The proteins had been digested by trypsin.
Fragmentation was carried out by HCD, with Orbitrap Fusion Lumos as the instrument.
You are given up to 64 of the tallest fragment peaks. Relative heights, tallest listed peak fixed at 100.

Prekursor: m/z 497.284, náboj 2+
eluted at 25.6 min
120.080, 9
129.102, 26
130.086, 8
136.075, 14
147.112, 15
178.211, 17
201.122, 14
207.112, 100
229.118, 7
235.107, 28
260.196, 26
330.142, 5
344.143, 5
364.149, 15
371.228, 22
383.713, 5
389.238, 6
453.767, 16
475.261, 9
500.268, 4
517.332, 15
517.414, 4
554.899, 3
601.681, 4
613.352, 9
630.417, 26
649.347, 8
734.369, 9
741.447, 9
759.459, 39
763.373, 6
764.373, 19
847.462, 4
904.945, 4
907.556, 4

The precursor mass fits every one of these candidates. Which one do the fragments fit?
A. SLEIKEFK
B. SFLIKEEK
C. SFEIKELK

Which one? C, SFEIKELK.

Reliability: almost certain
Peak assignments:
| m/z | ion |
|---|---|
| 120.080 | imm. F |
| 129.102 | y(1)-H2O |
| 130.086 | y(1)-NH3 |
| 147.112 | y(1) |
| 207.112 | a(2) |
| 235.107 | b(2) |
| 260.196 | y(2) |
| 364.149 | b(3) |
| 371.228 | y(3)-H2O |
| 389.238 | y(3) |
| 453.767 | y(7)++ |
| 500.268 | int(EIKE) |
| 517.332 | y(4) |
| 630.417 | y(5) |
| 734.369 | b(6) |
| 741.447 | y(6)-H2O |
| 759.459 | y(6) |